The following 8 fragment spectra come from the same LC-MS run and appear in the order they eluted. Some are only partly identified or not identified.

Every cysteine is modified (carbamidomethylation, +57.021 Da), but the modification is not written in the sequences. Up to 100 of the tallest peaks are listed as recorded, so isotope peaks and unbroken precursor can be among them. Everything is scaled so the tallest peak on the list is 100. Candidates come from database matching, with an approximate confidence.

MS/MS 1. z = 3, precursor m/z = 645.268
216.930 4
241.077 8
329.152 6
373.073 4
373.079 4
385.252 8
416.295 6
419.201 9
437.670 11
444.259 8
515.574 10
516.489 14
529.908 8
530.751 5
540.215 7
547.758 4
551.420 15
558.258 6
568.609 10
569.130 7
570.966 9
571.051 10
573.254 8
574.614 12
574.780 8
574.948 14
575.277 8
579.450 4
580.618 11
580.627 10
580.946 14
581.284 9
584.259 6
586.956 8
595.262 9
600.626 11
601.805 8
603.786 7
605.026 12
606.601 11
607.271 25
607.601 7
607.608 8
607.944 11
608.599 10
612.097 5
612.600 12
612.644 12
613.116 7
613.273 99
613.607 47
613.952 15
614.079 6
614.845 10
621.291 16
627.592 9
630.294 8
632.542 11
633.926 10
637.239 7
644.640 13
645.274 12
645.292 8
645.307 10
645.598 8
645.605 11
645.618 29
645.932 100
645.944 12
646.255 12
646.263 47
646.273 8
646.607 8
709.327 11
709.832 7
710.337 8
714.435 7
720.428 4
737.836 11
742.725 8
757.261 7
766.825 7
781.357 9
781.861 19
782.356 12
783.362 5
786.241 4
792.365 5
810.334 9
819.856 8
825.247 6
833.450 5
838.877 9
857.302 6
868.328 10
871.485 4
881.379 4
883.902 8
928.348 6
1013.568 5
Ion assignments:
- 416.30: y3
- 833.45: y8
- 574.78: y11^2
- 709.33: y14^2
- 737.84: y15^2
- 781.36: y16^2
- 373.08: b2
- 786.24: b7
- 825.25: b8-H2O
- 612.60: prec-H3PO4^3
- 575.28: y11^2 iso1
- 709.83: y14^2 iso1
- 710.34: y14^2 iso2
Top hit: Y(+79.97)ESGPDGGEEDGTGSLKR
Confidence in the match: 0.90
Alternative assignments: none in contention
Modified residues: phosphorylation on Y1 | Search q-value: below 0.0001 | Stretches of unproven order: Y1-E2, P5-G7, G8-E10, D11-S15, L16-R18

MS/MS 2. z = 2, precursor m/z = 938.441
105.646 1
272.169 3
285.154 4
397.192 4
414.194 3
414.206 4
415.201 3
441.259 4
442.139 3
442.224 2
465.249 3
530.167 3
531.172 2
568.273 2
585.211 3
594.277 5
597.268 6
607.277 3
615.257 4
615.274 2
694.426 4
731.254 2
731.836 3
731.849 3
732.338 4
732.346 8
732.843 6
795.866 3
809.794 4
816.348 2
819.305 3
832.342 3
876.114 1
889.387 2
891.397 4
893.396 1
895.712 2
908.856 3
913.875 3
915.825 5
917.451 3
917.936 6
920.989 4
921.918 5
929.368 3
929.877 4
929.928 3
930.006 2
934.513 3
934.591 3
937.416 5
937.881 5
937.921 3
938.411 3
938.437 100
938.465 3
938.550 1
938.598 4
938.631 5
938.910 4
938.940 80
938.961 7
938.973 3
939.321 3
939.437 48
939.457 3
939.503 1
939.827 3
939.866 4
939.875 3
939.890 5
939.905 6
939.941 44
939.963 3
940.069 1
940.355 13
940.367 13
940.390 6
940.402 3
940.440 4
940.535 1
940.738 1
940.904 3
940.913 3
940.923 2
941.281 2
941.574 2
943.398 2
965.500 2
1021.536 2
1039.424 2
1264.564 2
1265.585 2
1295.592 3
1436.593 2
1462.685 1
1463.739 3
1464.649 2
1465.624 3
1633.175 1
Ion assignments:
- 272.17: y2
- 934.51: y9
- 1021.54: y10
- 1264.56: y11
- 1462.69: y13
- 731.84: y13^2
- 414.19: b5
- 1039.42: b10
- 1436.59: b14
- 594.28: b7-H2O
- 929.93: prec-NH3^2
- 732.34: y13^2 iso1
- 732.84: y13^2 iso2
Top hit: GPASTPTY(+79.97)SPAPTQPAPR
Confidence in the match: 0.90
Alternative assignments: none in contention
Modified residues: phosphorylation on Y8 | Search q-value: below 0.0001 | Stretches of unproven order: G1-T5, P6-T7, A11-Q14, P15-A16, P17-R18

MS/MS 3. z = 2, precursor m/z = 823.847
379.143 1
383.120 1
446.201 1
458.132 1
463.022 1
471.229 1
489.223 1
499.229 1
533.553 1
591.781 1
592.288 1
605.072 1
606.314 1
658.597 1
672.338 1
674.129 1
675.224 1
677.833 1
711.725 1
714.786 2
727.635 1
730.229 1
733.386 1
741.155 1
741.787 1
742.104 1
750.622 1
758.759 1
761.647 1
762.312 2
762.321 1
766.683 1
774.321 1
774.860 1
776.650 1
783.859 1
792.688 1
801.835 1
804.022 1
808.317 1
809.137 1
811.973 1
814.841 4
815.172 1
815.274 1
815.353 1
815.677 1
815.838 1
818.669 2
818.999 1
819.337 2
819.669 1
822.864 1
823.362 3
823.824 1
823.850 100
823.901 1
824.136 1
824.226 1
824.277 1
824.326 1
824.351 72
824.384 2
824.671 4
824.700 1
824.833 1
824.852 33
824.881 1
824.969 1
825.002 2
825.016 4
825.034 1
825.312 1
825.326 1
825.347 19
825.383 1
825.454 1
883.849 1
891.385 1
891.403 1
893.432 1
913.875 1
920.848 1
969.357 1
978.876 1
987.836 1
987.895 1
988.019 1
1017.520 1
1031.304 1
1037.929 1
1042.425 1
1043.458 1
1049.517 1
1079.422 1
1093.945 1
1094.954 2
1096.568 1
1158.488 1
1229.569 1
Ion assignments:
- 1043.46: b8
- 1158.49: b9
- 1031.30: y7-H2O
- 741.79: b11-H2O^2
- 774.86: prec-H3PO4^2
- 814.84: prec-H2O^2
- 823.85: prec^2
Top hit: RTQIVY(+79.97)SDDVY(+79.97)K
Confidence in the match: 0.70
Alternative assignments: RT(+79.97)QIVYSDDVY(+79.97)K 0.15

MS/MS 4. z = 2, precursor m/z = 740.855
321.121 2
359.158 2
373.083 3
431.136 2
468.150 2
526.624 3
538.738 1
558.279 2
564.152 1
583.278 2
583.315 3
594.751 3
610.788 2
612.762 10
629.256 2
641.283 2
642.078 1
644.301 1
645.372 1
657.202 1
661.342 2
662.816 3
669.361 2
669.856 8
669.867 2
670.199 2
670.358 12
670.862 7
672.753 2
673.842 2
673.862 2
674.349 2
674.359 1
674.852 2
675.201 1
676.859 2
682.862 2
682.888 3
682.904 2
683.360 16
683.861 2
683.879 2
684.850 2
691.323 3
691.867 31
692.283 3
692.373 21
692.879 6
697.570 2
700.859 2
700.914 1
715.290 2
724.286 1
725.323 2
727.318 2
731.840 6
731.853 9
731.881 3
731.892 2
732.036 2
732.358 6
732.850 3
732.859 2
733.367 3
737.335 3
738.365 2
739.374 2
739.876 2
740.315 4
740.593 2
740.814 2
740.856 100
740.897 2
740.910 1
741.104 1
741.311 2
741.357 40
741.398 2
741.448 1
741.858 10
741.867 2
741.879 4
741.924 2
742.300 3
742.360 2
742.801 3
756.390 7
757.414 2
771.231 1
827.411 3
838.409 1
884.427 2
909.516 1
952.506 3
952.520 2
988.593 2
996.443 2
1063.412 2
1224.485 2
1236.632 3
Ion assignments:
- 725.32: y6
- 838.41: y7
- 756.39: b6
- 952.51: b8
- 610.79: y10-H2O^2
- 1236.63: b11-H3PO4
- 691.87: prec-H3PO4^2
- 731.85: prec-H2O^2
- 740.86: prec^2
- 692.37: prec-H3PO4^2 iso1
- 692.88: prec-H3PO4^2 iso2
Top hit: EIREDLPVNTS(+79.97)K
Confidence in the match: 0.65
Alternative assignments: EIREDLPVNT(+79.97)SK 0.25

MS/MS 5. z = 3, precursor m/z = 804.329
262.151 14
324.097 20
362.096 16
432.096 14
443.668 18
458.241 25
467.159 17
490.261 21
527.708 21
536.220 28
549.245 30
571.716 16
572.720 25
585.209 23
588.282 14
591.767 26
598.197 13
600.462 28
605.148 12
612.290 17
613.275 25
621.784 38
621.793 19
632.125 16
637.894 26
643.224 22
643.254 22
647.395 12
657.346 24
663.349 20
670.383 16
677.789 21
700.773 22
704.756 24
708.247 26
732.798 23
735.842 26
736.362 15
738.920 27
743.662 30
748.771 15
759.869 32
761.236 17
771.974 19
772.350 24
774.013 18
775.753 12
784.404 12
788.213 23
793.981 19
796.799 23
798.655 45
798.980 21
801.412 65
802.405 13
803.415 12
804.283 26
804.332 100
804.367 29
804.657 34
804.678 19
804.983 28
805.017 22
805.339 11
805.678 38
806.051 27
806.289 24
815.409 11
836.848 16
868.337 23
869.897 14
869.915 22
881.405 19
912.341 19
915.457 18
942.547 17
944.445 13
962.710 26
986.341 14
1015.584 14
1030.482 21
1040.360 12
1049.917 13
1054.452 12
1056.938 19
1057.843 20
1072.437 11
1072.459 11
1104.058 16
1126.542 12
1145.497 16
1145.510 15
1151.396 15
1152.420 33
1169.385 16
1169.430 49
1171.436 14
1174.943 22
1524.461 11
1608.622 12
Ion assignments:
- 262.15: y2
- 490.26: y4
- 801.41: y7
- 915.46: y8
- 1030.48: y9
- 1145.51: y10
- 621.78: y11^2
- 1040.36: b8
- 1169.43: b9
- 585.21: b9^2
- 748.77: b12^2
- 613.28: y11-NH3^2
- 677.79: y12-NH3^2
- 1151.40: b9-H2O
- 798.66: prec-NH3^3
- 804.33: prec^3
Top hit: QHY(+79.97)LSSEDEPDDNPDVLDSR
Confidence in the match: 0.90
Alternative assignments: none in contention
Modified residues: phosphorylation on Y3 | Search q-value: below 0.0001 | Stretches of unproven order: Q1-D8, P14-V16, L17-D18, S19-R20

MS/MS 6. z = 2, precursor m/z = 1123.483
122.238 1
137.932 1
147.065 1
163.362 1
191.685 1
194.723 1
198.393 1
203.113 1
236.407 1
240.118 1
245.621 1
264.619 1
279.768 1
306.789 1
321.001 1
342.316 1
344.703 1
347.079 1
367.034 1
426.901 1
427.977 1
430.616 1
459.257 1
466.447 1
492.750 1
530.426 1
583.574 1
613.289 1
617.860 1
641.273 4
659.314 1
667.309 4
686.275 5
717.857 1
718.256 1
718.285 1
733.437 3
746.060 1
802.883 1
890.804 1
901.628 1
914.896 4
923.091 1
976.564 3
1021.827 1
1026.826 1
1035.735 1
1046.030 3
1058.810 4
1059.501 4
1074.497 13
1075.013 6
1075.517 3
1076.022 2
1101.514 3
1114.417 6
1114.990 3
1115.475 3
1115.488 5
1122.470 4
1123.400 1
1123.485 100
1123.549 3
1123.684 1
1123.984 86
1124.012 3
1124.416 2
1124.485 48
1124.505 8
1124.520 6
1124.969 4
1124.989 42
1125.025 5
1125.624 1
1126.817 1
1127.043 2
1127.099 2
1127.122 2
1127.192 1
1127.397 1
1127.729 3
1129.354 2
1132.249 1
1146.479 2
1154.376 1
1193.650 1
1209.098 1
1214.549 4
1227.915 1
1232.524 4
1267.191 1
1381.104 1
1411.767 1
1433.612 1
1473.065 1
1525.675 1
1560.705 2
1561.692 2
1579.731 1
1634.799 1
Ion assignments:
- 686.28: y6
- 1232.52: y11
- 1214.55: b12
- 1560.71: b15
- 667.31: b7-H2O
- 1074.50: prec-H3PO4^2
- 1114.99: prec-NH3^2
- 1123.49: prec^2
- 1115.49: prec-NH3^2 iso1
- 1123.98: prec^2 iso1
- 1124.49: prec^2 iso2
Top hit: GPLNSESSNQSLCSVGSLS(+79.97)DK
Confidence in the match: 0.40
Alternative assignments: GPLNSESSNQSLCSVGS(+79.97)LSDK 0.15

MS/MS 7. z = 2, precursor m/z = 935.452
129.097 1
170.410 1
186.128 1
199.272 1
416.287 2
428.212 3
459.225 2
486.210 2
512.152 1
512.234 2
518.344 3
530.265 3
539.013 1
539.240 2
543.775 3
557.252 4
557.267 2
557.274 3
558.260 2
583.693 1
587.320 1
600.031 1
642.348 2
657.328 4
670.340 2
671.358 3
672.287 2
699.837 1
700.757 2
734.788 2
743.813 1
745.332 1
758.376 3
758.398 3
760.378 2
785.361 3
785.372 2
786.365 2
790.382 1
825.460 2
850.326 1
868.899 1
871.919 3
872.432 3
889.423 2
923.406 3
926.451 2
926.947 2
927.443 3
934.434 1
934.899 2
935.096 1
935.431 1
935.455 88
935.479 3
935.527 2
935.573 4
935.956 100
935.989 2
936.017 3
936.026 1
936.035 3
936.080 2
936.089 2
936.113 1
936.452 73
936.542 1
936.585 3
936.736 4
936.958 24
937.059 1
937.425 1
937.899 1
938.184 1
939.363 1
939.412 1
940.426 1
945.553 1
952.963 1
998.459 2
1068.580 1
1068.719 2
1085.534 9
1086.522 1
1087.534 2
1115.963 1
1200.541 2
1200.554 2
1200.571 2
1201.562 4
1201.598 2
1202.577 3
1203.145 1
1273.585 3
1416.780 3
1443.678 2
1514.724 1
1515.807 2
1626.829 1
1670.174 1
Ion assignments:
- 760.38: y5
- 889.42: y6
- 1085.53: y8
- 1200.57: y9
- 657.33: y10^2
- 428.21: b5
- 557.25: b6
- 670.34: b7
- 785.37: b8
- 539.24: b6-H2O
- 642.35: a7
- 926.45: prec-H2O^2
- 935.46: prec^2
- 558.26: b6 iso1
- 926.95: prec-H2O^2 iso1
- 927.44: prec-H2O^2 iso2
Top hit: GAVEAELDPVEY(+79.97)TLRK
Confidence in the match: 0.90
Alternative assignments: none in contention
Modified residues: phosphorylation on Y12 | Stretches of unproven order: G1-A5, P9-V10, Y12-K16

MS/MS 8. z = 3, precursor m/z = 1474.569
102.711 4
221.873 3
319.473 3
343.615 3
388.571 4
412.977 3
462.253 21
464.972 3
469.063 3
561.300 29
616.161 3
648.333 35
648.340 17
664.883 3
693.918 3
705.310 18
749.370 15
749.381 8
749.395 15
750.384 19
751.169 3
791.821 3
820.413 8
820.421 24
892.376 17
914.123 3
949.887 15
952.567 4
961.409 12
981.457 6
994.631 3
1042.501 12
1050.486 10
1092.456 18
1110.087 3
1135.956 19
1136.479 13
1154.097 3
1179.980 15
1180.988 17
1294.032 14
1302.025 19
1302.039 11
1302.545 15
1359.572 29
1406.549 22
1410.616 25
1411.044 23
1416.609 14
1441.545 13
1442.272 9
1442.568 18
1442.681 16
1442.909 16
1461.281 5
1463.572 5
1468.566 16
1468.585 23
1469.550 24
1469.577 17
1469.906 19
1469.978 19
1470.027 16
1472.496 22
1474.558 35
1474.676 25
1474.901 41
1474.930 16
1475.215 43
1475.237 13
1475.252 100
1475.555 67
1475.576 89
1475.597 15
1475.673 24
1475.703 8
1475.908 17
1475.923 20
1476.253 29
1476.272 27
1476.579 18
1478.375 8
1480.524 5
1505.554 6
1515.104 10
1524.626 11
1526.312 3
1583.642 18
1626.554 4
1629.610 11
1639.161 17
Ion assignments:
- 561.30: y5
- 648.33: y6
- 749.38: y7
- 820.41: y8
- 1050.49: y10
- 705.31: y13^2
- 1092.46: y21^2
- 1135.96: y22^2
- 1515.10: y29-NH3^2
- 961.41: b8-H3PO4
- 1468.57: prec-H2O^3
Top hit: TQS(+79.97)YPTDWSDDESNNPFSSTDANGDSNPFDDDATSGTEVR
Confidence in the match: 0.20
Alternative assignments: T(+79.97)QSYPTDWSDDESNNPFSSTDANGDSNPFDDDATSGTEVR 0.15; TQSYPT(+79.97)DWSDDESNNPFSSTDANGDSNPFDDDATSGTEVR 0.05; TQSY(+79.97)PTDWSDDESNNPFSSTDANGDSNPFDDDATSGTEVR 0.05

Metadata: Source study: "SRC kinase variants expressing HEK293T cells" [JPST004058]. The sample was prepared from Homo sapiens. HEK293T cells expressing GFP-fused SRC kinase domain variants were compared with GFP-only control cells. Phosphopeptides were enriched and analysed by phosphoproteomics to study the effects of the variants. Lysate digested with EasyPep Mini kit; phosphopeptides enriched with High-Select TiO2 kit; LC-MS/MS. The sample: strain: HEK293T; material: cell lysate; extract: TiO2 phosphopeptide enrichment. Digested with trypsin.